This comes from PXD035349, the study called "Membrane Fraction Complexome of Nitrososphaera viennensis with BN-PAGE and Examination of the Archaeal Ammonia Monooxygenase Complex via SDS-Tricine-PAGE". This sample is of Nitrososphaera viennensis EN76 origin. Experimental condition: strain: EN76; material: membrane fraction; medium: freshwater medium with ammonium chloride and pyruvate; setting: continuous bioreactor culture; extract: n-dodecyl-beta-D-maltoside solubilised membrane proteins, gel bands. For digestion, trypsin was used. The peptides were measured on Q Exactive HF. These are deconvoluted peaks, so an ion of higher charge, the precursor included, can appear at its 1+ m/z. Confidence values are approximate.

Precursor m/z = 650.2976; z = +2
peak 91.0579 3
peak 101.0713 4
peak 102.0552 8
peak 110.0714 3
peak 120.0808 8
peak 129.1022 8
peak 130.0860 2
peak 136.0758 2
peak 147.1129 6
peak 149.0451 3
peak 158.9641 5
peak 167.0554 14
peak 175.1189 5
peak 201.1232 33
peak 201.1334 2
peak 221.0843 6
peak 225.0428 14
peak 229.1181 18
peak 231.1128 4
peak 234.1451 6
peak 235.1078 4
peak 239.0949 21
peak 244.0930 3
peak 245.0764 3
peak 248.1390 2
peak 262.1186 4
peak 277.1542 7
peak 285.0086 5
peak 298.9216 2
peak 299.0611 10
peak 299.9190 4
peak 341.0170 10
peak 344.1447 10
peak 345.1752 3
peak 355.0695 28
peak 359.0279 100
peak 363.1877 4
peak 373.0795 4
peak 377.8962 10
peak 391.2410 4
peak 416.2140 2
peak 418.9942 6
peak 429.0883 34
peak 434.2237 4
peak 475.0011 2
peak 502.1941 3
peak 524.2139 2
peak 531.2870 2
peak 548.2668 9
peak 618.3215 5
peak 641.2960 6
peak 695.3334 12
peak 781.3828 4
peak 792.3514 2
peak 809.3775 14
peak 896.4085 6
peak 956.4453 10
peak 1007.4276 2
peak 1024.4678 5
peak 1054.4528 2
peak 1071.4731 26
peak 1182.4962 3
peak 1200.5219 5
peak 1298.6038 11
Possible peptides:
1) VEDFNFNAESK 99%
Mods: none; Chemical formula: C57H82N14O21; Calculated mass: 1298.5779 Da; Explained intensity: 36%; Backbone bonds with an ion: 10 of 10; Observed mass: 1298.581 Da; Order not fixed by the main ion series: none
Identified fragments: 201.1232 a2+ | 1071.4731 y9+ | 229.1181 b2+ | 809.3775 y7+ | 695.3334 y6+ | 956.4453 y8+ | 344.1447 b3+ | 548.2668 y5+ | 120.0808 Imm-F | 129.1022 y1-H2O+ | 102.0552 Imm-E | 641.2960 precursor-H2O++ | 234.1451 y2+ | 147.1129 y1+ | 1200.5219 y10+ | 363.1877 y3+ | 434.2237 y4+ | 345.1752 y3-H2O+ | 1182.4962 y10-H2O+ | 792.3514 y7-NH3+ | 130.0860 y1-NH3+ | 416.2140 y4-H2O+ | 1054.4528 y9-NH3+ | 524.2139 internal DFNF